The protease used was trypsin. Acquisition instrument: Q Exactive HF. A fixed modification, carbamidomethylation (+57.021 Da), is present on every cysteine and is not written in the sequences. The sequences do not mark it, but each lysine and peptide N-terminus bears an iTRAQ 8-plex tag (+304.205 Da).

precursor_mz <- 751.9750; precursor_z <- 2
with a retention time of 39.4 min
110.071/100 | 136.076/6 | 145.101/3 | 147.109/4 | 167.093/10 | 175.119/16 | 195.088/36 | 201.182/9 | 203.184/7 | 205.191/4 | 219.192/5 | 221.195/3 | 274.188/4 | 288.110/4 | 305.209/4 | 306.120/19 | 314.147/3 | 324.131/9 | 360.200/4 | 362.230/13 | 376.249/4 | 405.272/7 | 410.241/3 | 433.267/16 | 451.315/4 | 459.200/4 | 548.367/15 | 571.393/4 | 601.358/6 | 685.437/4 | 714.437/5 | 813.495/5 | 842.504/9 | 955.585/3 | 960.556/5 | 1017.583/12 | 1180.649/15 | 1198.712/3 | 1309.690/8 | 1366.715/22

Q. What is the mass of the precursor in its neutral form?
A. With 1.00728 as the proton mass, (m/z − 1.00728) × 2 = 1501.935 Da.

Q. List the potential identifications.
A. GAPALQLPK (very strong, 99%)

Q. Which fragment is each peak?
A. b2 433.267, y2 548.367, b1 362.230, b6 842.504, a2 405.272, b4 601.358, b5 714.437, y1 451.315, whole tag 305.209, b7 955.585

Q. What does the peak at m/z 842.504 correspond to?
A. m/z 842.504 is due to b6, that is, the first 6 residues (GAPALQ), charge 1+.